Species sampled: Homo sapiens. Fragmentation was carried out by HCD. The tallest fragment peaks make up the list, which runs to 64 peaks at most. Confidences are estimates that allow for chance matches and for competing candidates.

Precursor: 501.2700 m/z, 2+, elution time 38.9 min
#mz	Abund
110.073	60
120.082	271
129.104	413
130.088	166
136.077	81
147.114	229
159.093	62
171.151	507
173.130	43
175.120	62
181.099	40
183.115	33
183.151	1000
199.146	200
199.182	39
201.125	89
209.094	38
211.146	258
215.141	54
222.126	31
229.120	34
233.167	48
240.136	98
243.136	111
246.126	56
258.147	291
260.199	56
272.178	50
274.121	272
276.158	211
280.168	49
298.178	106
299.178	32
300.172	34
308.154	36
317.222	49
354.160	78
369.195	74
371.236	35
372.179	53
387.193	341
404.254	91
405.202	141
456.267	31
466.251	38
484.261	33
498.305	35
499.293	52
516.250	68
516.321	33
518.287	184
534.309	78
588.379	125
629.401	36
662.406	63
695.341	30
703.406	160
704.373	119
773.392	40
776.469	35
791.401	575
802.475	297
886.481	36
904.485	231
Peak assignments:
  147.11 y1
  276.16 y2
  405.20 y3
  518.29 y4
  704.37 y5
  791.40 y6
  904.49 y7
  211.15 b2
  298.18 b3
  484.26 b4
  129.10 y1-H2O
  130.09 y1-NH3
  258.15 y2-H2O
  387.19 y3-H2O
  773.39 y6-H2O
  886.48 y7-H2O
  280.17 b3-H2O
  466.25 b4-H2O
  183.15 a2
  456.27 a4
  173.13 internal LS-CO
  183.12 internal LS-H2O
  201.13 internal LS
  215.14 internal IE-CO
  243.14 internal IE
  246.13 internal SW-CO
  272.18 internal WI-CO
  274.12 internal SW
  300.17 internal WI
  372.18 internal IEE
  516.25 internal SWIE
  159.09 imm W
Leading candidate: PLSWIEEK
Probability: 90%
Chemical formula: C47H72N10O14
Precursor mass error: +2.5 ppm
Intensity explained: 65%
Backbone bonds with an ion: 7 of 7
Neutral mass: 1000.525 Da
Stretches of unproven order: none